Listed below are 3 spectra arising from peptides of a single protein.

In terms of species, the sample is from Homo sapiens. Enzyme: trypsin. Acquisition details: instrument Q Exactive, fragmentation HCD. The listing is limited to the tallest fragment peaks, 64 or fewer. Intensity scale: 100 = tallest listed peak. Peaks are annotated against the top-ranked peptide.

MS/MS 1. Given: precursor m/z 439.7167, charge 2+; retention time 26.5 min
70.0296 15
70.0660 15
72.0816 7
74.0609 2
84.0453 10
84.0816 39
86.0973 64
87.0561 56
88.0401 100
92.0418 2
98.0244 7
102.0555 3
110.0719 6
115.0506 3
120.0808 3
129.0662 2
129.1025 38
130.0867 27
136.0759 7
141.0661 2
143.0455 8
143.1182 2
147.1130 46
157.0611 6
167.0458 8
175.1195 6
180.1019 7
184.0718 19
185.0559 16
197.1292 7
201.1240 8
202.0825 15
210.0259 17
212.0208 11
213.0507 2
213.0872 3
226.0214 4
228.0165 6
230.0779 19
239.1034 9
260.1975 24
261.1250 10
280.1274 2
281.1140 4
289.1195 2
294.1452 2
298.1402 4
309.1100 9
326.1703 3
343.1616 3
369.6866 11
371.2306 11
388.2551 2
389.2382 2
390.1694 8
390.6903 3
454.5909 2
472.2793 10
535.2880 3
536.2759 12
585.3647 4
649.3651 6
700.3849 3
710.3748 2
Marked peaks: 147.1130 is y1, 260.1975 is y2, 389.2382 is y3, 536.2759 is y4, 649.3651 is y5, 230.0779 is b2, 343.1616 is b3, 129.1025 is y1-H2O, 130.0867 is y1-NH3, 371.2306 is y3-H2O, 472.2793 is y4-CH4SO, 585.3647 is y5-CH4SO, 700.3849 is y6-CH4SO, 213.0507 is b2-NH3, 87.0561 is a1, 202.0825 is a2, 390.1694 is internal-LM(ox)Q(deam), 84.0816 is imm(K-NH3), 86.0973 is imm(L/I), 88.0401 is imm(D)
Likeliest peptide: NDLM(ox)Q(deam)LK
How sure: 0.99
Also possible: none found

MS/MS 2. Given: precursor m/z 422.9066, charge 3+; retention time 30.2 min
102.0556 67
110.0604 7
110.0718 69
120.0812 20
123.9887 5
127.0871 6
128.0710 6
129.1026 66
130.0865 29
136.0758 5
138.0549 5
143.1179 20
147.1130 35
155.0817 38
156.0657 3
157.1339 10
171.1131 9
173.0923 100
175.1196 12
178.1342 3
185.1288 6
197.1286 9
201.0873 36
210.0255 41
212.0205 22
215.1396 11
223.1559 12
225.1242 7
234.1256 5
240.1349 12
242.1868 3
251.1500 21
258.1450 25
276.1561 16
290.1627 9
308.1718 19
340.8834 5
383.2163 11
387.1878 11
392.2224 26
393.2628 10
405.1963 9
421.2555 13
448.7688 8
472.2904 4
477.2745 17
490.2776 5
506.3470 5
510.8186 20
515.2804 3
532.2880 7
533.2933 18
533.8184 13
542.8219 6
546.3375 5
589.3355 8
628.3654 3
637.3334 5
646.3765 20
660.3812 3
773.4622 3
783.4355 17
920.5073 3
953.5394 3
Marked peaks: 147.1130 is y1, 276.1561 is y2, 405.1963 is y3, 533.2933 is y4, 646.3765 is y5, 783.4355 is y6, 392.2224 is y6^2+, 448.7688 is y7^2+, 953.5394 is y8, 477.2745 is y8^2+, 533.8184 is y9^2+, 201.0873 is b2, 129.1026 is y1-H2O, 130.0865 is y1-NH3, 258.1450 is y2-H2O, 387.1878 is y3-H2O, 515.2804 is y4-H2O, 628.3654 is y5-H2O, 383.2163 is y6-H2O^2+, 589.3355 is y10-H2O^2+, 173.0923 is a2, 143.1179 is internal-LG-CO, 171.1131 is internal-LG, 223.1559 is internal-LH-CO, 242.1868 is internal-LK, 251.1500 is internal-LH, 308.1718 is internal-GLH, 421.2555 is internal-LGLH, 102.0556 is imm(E), 110.0718 is imm(H)
Likeliest peptide: AELGLHLKEEK
How sure: 0.99
Also possible: none found

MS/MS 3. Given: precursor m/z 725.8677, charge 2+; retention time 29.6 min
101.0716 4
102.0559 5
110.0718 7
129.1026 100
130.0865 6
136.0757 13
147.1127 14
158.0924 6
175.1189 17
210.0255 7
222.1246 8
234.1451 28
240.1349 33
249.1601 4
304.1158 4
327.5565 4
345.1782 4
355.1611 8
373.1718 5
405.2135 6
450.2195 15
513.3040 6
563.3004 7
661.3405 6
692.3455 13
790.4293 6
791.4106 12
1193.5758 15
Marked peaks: 147.1127 is y1, 234.1451 is y2, 450.2195 is y4, 563.3004 is y5, 692.3455 is y6, 791.4106 is y7, 1193.5758 is y11, 661.3405 is y12^2+, 373.1718 is b3, 129.1026 is y1-H2O, 130.0865 is y1-NH3, 240.1349 is b2-H2O, 355.1611 is b3-H2O, 102.0559 is a1, 345.1782 is a3, 304.1158 is internal-SES
Likeliest peptide: EKDSSLVQ(deam)LSESK
How sure: 0.98
Also possible: none found

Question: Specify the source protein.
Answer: Calcium-binding and coiled-coil domain-containing protein 1 (CALCOCO1, Q9P1Z2).

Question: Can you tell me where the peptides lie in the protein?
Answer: NDLMQLK (161-167), AELGLHLKEEK (395-405), EKDSSLVQLSESK (457-469).

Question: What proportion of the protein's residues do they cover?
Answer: The peptides cover 31 of the 691 residues, i.e. 4%.